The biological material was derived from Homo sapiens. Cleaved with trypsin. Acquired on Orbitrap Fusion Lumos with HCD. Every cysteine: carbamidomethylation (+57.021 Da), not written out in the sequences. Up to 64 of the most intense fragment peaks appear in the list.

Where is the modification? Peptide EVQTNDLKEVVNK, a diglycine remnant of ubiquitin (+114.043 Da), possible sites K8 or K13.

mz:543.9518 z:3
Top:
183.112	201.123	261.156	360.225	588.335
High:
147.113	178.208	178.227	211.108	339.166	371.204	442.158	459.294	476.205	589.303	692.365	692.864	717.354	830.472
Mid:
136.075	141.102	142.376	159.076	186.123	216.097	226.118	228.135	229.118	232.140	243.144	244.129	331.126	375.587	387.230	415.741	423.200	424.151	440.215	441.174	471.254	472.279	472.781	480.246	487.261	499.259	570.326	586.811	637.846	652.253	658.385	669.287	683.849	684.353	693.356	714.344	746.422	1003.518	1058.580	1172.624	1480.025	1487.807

K8 carries the modification: EVQTNDLK[GG]EVVNK. Localization to K8 is in line with y(3) at 360.225, y(4) at 459.294 and y(5) at 588.335; localization to K13 is not.

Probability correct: 99%
Peak labels:
  147.113 y(1)
  261.156 y(2)
  360.225 y(3)
  459.294 y(4)
  588.335 y(5)
  830.472 y(6)
  415.741 y(6)++
  472.279 y(7)++
  1058.580 y(8)
  1172.624 y(9)
  586.811 y(9)++
  229.118 b(2)
  243.144 y(2)-H2O
  244.129 y(2)-NH3
  570.326 y(5)-H2O
  692.365 y(11)-H2O++
  692.864 y(11)-NH3++
  211.108 b(2)-H2O
  339.166 b(3)-H2O
  440.215 b(4)-H2O
  669.287 b(6)-H2O
  201.123 a(2)
  216.097 internal TN
  228.135 internal VQ
  331.126 internal TND
  471.254 internal DLK[GG]
  472.781 y(7)++ 13C